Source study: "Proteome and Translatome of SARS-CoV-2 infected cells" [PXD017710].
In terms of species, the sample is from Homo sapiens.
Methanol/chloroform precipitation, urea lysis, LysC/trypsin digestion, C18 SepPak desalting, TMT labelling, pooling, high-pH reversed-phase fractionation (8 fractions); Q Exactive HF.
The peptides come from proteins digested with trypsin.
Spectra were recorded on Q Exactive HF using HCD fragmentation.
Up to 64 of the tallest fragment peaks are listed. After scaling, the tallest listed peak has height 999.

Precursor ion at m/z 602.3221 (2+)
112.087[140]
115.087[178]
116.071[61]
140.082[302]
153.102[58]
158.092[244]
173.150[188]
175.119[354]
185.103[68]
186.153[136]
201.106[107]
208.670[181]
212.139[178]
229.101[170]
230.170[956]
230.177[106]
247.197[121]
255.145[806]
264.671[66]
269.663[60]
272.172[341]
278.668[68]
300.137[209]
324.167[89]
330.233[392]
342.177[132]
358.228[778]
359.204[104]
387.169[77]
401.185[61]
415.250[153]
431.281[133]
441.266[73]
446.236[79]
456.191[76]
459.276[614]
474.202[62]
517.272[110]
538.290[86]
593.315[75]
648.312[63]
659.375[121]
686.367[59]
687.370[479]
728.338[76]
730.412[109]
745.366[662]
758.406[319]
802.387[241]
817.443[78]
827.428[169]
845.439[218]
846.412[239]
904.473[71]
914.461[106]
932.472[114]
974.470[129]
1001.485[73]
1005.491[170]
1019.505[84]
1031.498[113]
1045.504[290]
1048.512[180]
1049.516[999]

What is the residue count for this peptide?
The peptide is 9 residues long.

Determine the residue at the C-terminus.
Residue: arginine (R).

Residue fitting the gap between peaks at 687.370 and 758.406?
The gap equals 71.036 and corresponds to alanine (A), which has a residue mass of 71.037.

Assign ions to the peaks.
175.119: y(1)+, 272.172: y(2)+, 359.204: y(3)+, 446.236: y(4)+, 517.272: y(5)+, 648.312: y(6)+, 745.366: y(7)+, 846.412: y(8)+, 358.228: b(1)+, 459.276: b(2)+, 687.370: b(4)+, 758.406: b(5)+, 845.439: b(6)+, 932.472: b(7)+, 158.092: y(1)-NH3+, 255.145: y(2)-NH3+, 342.177: y(3)-NH3+, 728.338: y(7)-NH3+, 441.266: b(2)-H2O+, 827.428: b(6)-H2O+, 914.461: b(7)-H2O+, 330.233: a(1)+, 431.281: a(2)+, 659.375: a(4)+, 730.412: a(5)+, 817.443: a(6)+, 904.473: a(7)+, 593.315: precursor-H2O++, 201.106: internal PM-CO, 229.101: internal PM, 300.137: internal PMA, 387.169: internal PMAS, 401.185: internal TPMA, 474.202: internal PMASS, 112.087: Imm-R-NH3, 230.170: cleaved tag

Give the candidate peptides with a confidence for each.
(tmt)-QTPMASSPR
Est. probability: 0.99

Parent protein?
Heterochromatin protein 1-binding protein 3 (HP1BP3, Q5SSJ5), residues 150 to 158.

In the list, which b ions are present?
b1, b2, b4, b5, b6 and b7.

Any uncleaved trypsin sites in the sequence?
Missed sites: 0.

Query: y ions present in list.
y1, y2, y3, y4, y5, y6, y7 and y8.